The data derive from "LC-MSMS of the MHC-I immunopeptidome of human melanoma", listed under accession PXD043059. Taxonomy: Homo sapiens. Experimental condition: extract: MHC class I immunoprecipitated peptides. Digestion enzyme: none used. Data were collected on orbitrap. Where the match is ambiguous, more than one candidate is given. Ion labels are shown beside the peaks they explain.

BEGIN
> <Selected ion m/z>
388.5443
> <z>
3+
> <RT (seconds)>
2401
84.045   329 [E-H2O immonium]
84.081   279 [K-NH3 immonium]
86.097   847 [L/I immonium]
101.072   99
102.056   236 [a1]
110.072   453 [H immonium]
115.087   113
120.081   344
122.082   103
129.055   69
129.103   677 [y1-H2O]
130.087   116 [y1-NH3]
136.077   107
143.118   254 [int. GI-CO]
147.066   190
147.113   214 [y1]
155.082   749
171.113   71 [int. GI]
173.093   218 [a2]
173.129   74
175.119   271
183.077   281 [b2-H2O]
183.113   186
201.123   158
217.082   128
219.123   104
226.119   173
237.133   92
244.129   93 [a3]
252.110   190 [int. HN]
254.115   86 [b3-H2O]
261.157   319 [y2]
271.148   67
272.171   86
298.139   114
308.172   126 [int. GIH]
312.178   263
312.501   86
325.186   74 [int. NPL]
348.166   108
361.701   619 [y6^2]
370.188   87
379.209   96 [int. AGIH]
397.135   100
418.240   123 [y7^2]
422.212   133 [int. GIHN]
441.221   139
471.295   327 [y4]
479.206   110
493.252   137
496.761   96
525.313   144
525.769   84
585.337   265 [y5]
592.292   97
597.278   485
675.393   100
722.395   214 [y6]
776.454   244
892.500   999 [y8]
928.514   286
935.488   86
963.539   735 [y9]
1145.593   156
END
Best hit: EAAGIHNPLNK - 99%
Modified residues: none
Calculated monoisotopic mass: 1162.6095 Da
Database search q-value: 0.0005
Order not fixed by the main ion series: E1-A2, P8-L9